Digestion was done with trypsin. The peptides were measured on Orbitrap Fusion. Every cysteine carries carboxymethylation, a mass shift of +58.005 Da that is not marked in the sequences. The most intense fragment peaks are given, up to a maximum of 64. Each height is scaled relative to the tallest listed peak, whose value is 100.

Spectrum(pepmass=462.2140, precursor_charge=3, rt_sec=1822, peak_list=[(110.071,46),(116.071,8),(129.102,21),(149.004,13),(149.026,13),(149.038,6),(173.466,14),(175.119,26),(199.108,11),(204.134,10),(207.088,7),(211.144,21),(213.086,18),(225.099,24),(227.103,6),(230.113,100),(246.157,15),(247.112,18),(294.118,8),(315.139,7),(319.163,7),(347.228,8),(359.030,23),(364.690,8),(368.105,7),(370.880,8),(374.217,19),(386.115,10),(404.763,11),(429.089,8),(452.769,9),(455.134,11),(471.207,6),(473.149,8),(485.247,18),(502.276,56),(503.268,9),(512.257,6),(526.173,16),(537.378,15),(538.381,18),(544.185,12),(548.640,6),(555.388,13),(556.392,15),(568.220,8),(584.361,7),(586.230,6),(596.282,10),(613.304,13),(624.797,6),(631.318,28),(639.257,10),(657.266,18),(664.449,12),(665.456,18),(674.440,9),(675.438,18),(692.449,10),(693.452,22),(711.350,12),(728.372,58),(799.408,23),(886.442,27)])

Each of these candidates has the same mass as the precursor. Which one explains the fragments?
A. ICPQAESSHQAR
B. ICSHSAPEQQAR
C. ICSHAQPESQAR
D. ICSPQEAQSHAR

It's B: ICSHSAPEQQAR.

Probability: 0.99
Fragment ions:
y1+ 175.119
y2+ 246.157
y3+ 374.217
y4+ 502.276
y5+ 631.318
y6+ 728.372
y6++ 364.690
y7+ 799.408
y8+ 886.442
y9++ 512.257
b5+ 586.230
b6+ 657.266
y4-NH3+ 485.247
y5-H2O+ 613.304
y6-NH3+ 711.350
b5-H2O+ 568.220
b6-H2O+ 639.257
a2+ 247.112
internal PE-CO 199.108
internal SH-H2O 207.088
internal SH 225.099
internal PE 227.103
internal CSH-H2O 368.105
internal CSH 386.115
internal CSHS 473.149
H immonium 110.071